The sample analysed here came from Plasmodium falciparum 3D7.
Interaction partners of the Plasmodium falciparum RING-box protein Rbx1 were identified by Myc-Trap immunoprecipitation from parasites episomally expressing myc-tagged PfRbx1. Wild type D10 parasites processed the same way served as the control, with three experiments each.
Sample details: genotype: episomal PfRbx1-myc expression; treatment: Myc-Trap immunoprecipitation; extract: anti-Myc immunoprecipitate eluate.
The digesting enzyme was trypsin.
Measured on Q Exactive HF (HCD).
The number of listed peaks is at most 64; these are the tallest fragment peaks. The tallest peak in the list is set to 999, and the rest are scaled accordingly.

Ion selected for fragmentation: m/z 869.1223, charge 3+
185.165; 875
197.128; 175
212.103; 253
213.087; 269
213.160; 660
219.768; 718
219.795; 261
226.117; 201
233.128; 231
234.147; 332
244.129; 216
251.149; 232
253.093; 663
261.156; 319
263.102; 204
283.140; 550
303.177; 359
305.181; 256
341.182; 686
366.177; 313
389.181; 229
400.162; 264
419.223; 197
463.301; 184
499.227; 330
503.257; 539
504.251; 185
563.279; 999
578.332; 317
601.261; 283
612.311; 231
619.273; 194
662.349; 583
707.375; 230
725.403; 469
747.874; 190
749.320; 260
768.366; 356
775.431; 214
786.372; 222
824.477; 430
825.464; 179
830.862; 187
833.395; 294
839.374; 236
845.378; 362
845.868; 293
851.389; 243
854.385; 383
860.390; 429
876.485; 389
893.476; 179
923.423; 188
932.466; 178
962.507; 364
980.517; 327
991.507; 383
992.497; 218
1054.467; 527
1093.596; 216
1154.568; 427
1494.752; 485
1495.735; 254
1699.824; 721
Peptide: VLIHDFVSSLPDKYDTLVGSNASK
Confidence: firm
PTMs: none; Chemical formula: C117H185N29O38; Monoisotopic mass: 2604.3435 Da; Share of listed intensity explained: 47%; Bonds covered: 15 of 23; Source protein: Multidrug resistance protein 1 (PF3D7_0523000, Q7K6A5); Protein positions: 539-562; Taxon: Plasmodium falciparum; Neutral mass: 2604.345 Da; Stretches of unproven order: V1-L2, I3-H4, S8-L10, P11-K13, G19-S20, S23-K24
Peak assignments: 185.165 = a2 | 213.160 = b2 | 226.117 = int VGS-H2O | 234.147 = y2 | 244.129 = int VGS | 305.181 = y3 | 341.182 = int PDK | 366.177 = int IHD | 400.162 = int HDF | 419.223 = y4 | 463.301 = b4 | 563.279 = y6 | 578.332 = b5 | 619.273 = int PDKYD | 662.349 = y7 | 707.375 = b6-H2O | 725.403 = b6 | 747.874 = y14^2 | 775.431 = y8 | 824.477 = b7 | 876.485 = y9 | 893.476 = b8-H2O | 932.466 = y18-NH3^2 | 980.517 = b9-H2O | 991.507 = y10 | 1093.596 = b10-H2O | 1154.568 = y11 | 1494.752 = y14